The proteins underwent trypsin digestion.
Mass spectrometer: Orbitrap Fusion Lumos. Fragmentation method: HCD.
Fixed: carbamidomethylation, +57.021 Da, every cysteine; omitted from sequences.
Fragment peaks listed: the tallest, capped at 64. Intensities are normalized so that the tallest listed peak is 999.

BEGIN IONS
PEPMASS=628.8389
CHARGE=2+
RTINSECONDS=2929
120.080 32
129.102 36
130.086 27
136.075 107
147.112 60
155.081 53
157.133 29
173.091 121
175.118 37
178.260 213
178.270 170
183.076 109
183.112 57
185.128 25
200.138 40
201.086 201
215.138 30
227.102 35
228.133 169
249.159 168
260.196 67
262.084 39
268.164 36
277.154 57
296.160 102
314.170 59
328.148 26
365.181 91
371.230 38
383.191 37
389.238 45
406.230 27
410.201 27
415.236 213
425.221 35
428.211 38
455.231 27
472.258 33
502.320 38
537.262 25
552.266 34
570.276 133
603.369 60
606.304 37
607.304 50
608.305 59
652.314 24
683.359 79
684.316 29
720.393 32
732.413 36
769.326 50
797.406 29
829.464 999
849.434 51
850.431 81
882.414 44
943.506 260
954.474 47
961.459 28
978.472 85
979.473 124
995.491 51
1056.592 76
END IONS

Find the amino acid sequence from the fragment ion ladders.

Precursor record: m/z 628.8389 | charge 2+ | neutral mass 1255.663 Da.

y series, reading in from the C-terminus, initial value water plus a proton (19.018):
y1 147.112: +128.094 = K
y2 260.196: +113.084 = L/I
y3 389.238: +129.042 = E
y4 502.320: +113.082 = L/I
y5 603.369: +101.049 = T
y6 732.413: +129.044 = E
y7 829.464: +97.051 = P
y8 943.506: +114.042 = N
y9 1056.592: +113.086 = L/I
From the final y ion to the full peptide (MH+): 200.08 = a mass that would fit A + E

The b series goes from the N-terminus, and its starting value is a proton (1.007):
b2 201.086: +200.079 = a mass that would fit A + E
b3 314.170: +113.084 = L/I
b4 428.211: +114.041 = N

So far the sequence reads [gap 200.079]LNPETLELK, with masses in place of the unread parts. Each L may be isoleucine.

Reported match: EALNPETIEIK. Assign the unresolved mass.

EA weighs 200.080, for the gap of 200.079.
The whole peptide comes to 1255.666 Da, against 1255.663 measured.

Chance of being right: 0.99
Assigned peaks:
147.112	y1
260.196	y2
389.238	y3
502.320	y4
603.369	y5
732.413	y6
829.464	y7
415.236	y7^2
943.506	y8
472.258	y8^2
1056.592	y9
201.086	b2
314.170	b3
428.211	b4
129.102	y1-H2O
130.086	y1-NH3
371.230	y3-H2O
406.230	y7-H2O^2
183.076	b2-H2O
296.160	b3-H2O
410.201	b4-H2O
850.431	b8-H2O
979.473	b9-H2O
173.091	a2
157.133	int(AL-CO)
185.128	int(AL)
200.138	int(LN-CO)
215.138	int(TI)
227.102	int(PE)
228.133	int(LN)
328.148	int(PET)
570.276	int(PETIE)
683.359	int(PETIEI)